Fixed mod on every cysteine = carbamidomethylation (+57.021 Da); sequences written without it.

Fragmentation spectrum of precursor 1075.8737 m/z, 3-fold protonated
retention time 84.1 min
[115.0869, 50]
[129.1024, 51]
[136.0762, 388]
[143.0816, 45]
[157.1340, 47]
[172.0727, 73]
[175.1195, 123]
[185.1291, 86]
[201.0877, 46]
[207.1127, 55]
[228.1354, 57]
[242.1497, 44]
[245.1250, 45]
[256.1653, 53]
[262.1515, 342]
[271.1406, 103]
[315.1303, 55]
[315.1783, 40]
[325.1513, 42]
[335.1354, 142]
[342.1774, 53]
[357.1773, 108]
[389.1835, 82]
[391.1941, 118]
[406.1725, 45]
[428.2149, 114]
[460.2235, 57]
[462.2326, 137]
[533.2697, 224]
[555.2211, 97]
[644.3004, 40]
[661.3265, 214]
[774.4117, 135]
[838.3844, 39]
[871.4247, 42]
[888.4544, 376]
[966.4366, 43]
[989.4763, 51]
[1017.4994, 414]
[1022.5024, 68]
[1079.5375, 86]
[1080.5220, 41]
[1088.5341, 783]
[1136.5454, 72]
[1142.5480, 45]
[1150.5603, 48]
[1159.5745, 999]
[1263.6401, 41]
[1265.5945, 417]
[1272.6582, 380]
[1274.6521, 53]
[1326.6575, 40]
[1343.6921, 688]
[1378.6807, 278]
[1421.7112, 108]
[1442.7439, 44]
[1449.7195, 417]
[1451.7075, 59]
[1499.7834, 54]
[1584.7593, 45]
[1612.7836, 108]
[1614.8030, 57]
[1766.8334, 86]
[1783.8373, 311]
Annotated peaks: 115.0869 int(AA-CO), 136.0762 imm Y, 143.0816 int(AA), 157.1340 int(LA-CO), 172.0727 int(NG), 175.1195 y1, 185.1291 int(LA), 201.0877 int(AE), 228.1354 int(NL), 242.1497 int(LQ), 245.1250 y2-NH3, 256.1653 int(AIA), 262.1515 y2, 271.1406 int(NGV), 315.1303 int(AEN), 335.1354 int(YNG), 342.1774 int(NGVA), 357.1773 b4, 391.1941 y3, 406.1725 int(YQN), 428.2149 b5, 462.2326 y4, 533.2697 y5, 644.3004 y6-NH3, 661.3265 y6, 774.4117 y7, 871.4247 y8-NH3, 888.4544 y8, 989.4763 b9, 1017.4994 y9, 1088.5341 y10, 1136.5454 b10, 1142.5480 y11-NH3, 1159.5745 y11, 1265.5945 b11, 1272.6582 y12, 1326.6575 y13-NH3, 1343.6921 y13, 1378.6807 b12, 1421.7112 a13, 1449.7195 b13, 1499.7834 y15, 1612.7836 b14, 1766.8334 b16-NH3, 1783.8373 b16
Proposed sequence: ADLGAYQNRFELAYNGVAIAAENLQAAESR
Chance of being right: 0.99
Mods: none
Calculated mass: 3224.5851 Da
Error: +4.4 ppm
Matched intensity: 89%
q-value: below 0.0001
Protein match: Flagellin (HMPREF9195_00385, A0AA87NND2)

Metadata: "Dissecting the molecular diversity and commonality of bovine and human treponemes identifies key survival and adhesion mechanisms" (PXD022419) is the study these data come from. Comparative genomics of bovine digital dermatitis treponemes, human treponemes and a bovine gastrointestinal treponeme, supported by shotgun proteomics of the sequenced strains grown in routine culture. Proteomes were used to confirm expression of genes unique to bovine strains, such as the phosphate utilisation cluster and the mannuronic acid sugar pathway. Sample details: material: cell pellet. Protease for the digest: trypsin. Mass spectrometer: Q Exactive.